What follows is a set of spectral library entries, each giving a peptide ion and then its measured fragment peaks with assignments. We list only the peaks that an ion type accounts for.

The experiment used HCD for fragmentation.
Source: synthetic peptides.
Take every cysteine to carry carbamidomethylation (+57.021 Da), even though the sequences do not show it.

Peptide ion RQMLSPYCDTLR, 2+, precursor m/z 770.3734
112.087 43 imm R-NH3
157.108 133 y1-H2O
158.093 45 y1-NH3
175.119 275 y1
268.141 44 b2-NH3
271.176 37 y2-NH3
389.250 433 y3
529.290 69 b4
536.177 42 internal PYCD
616.323 149 b5
761.370 129 parent-H2O^2+
761.861 999 parent-NH3^2+
848.448 34 a7
876.441 86 b7
907.399 32 y7-NH3
924.422 130 y7
1011.455 82 y8
1036.475 50 b8
1124.538 56 y9
1134.476 84 b9-NH3
1151.498 367 b9
1252.535 54 b10
1255.577 88 y10
1337.632 69 a11
1365.639 65 b11
1366.636 78 b11 13C
1383.637 132 y11
Confidence in the match: 99%